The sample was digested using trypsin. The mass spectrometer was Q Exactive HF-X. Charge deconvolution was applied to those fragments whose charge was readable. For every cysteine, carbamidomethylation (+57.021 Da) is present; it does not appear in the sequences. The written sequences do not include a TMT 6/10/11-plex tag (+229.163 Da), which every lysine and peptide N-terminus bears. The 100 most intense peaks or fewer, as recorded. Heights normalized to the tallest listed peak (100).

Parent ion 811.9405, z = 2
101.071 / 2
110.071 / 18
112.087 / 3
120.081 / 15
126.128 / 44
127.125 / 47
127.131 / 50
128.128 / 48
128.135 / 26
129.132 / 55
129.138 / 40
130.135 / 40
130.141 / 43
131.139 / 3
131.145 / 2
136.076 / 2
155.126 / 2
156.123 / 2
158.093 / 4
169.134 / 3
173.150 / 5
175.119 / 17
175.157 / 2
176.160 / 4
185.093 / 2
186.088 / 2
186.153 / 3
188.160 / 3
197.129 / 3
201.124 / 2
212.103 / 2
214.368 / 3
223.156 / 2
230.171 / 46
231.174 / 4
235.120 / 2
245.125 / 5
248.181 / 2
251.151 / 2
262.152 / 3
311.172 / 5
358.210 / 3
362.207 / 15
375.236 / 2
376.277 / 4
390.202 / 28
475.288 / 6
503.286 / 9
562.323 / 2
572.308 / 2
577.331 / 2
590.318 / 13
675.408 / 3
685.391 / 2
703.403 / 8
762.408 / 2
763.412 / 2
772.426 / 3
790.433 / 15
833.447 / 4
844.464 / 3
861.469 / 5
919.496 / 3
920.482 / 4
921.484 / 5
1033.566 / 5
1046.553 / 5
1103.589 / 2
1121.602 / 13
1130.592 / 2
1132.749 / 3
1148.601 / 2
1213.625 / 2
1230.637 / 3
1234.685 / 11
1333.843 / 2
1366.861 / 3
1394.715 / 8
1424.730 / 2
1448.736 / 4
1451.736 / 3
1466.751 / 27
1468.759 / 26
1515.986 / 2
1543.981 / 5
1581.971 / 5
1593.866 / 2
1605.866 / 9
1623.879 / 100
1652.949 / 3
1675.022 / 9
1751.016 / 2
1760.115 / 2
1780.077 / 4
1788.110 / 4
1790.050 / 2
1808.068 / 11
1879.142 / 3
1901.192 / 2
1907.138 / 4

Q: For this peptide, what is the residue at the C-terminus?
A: Arginine (R)

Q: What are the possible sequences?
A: CLSLSAGQTTLSR - 0.99

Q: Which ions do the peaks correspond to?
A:
  101.071 immonium Q
  112.087 immonium R-NH3
  126.128 reporter ion
  127.125 reporter ion
  127.131 reporter ion
  128.128 reporter ion
  128.135 reporter ion
  129.132 reporter ion
  129.138 reporter ion
  130.135 reporter ion
  130.141 reporter ion
  131.139 reporter ion
  131.145 reporter ion
  158.093 y1-NH3
  175.119 y1
  230.171 tag ion
  231.174 tag ion isotope
  245.125 y2-NH3
  262.152 y2
  358.210 y3-NH3
  362.207 a1
  375.236 y3
  390.202 b1
  475.288 a2
  503.286 b2
  562.323 a3
  572.308 b3-H2O
  577.331 y5
  590.318 b3
  675.408 a4
  685.391 b4-H2O
  703.403 b4
  762.408 y7
  772.426 b5-H2O
  790.433 b5
  833.447 y8
  861.469 b6
  920.482 y9
  1033.566 y10
  1046.553 b8
  1230.637 b10-H2O

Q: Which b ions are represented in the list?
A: b1, b2, b3, b4, b5, b6 and b8.